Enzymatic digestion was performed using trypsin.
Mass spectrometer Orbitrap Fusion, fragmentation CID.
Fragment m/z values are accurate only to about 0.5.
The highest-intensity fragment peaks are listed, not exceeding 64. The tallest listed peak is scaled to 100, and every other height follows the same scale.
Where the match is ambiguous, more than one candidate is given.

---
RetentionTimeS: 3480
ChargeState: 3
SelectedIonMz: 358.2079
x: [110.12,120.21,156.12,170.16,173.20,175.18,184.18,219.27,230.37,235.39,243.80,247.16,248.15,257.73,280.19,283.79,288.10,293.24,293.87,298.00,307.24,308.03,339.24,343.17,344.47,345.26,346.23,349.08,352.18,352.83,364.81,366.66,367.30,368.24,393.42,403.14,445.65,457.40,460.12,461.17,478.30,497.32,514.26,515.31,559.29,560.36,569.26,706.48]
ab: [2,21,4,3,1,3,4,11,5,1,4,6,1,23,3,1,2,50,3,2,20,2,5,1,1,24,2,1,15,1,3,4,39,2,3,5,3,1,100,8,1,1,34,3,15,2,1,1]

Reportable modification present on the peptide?
Yes. Modification entry: a TMT 6/10/11-plex tag on the N-terminus.

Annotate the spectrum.
110.12 immonium H, 120.21 immonium F, 175.18 y1, 184.18 b1 2+, 257.73 b2 2+, 280.19 y5 2+, 288.10 y2, 307.24 b3 2+, 339.24 a1, 345.26 y3, 352.18 p-H2O 3+, 364.81 b4 2+, 367.30 b1, 368.24 b1 M+1, 393.42 b5 2+, 460.12 y4, 461.17 y4 M+1, 514.26 b2, 515.31 b2 M+1, 559.29 y5, 560.36 y5 M+1

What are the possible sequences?
[TMT6plex]-HFVDGLR, 99%

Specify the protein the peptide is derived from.
mRNA 5'-phosphatase (PAPYR_3204, A0ABQ8UN10), residues 210 to 216.

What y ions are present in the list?
y1, y2, y3, y4 and y5.

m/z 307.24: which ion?
m/z 307.24, ion b3 2+, the first 3 residues (HFV), charge 2+.

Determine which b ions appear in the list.
b1, b2, b3, b4 and b5.